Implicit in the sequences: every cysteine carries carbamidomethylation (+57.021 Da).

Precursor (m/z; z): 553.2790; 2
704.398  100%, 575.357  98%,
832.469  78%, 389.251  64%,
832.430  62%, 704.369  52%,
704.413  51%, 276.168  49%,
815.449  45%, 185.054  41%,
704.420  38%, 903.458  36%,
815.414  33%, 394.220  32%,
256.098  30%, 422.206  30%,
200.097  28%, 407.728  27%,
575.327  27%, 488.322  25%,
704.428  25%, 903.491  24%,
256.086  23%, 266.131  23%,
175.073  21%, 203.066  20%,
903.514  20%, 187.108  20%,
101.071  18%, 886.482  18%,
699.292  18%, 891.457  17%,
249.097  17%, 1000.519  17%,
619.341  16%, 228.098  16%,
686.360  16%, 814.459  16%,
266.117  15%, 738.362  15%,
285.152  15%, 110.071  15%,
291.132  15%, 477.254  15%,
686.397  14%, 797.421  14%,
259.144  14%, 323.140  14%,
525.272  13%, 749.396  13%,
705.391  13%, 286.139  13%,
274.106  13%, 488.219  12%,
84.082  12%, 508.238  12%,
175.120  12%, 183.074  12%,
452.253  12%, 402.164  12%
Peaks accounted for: 101.07 is Imm-Q, 175.07 is a2, 175.12 is y1, 185.05 is b2-H2O, 203.07 is b2, 256.10 is b3-H2O, 259.14 is y2-NH3, 274.11 is b3, 276.17 is y2, 389.25 is y3, 402.16 is b4, 407.73 is y7-H2O^2, 452.25 is y8^2, 488.32 is y4, 575.36 is y5, 686.40 is y6-H2O, 699.29 is b7-H2O, 704.40 is y6, 814.46 is y7-H2O, 832.47 is y7, 886.48 is y8-NH3, 903.49 is y8
Assignment: DSAQESVITR, 0.99
Formula: C44H76N14O19; Mass error: +2.1 ppm; Bonds covered: 8 of 9; Source protein: Rab GTPase-activating protein 1-like (RABGAP1L, Q5R372); Organism: Homo sapiens; Order not fixed by the main ion series: D1-S2

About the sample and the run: Species of origin: Homo sapiens. Deep one-shot shotgun proteome profiling of an adult human dermal fibroblast cell line using a two-meter monolithic silica C18 capillary column without prefractionation. Triplicate measurements were merged to build a customised protein database for a project on iPS cells. Tryptic digest of 4 µg cell lysate injected directly on a 2 m, 100 µm i.d. monolithic silica C18 capillary column; 8 h gradient at 500 nL/min; TripleTOF 5600; UniProt search, 1% FDR. Enzymatic digestion was performed using trypsin. The experiment used TripleTOF 5600 as its mass spectrometer.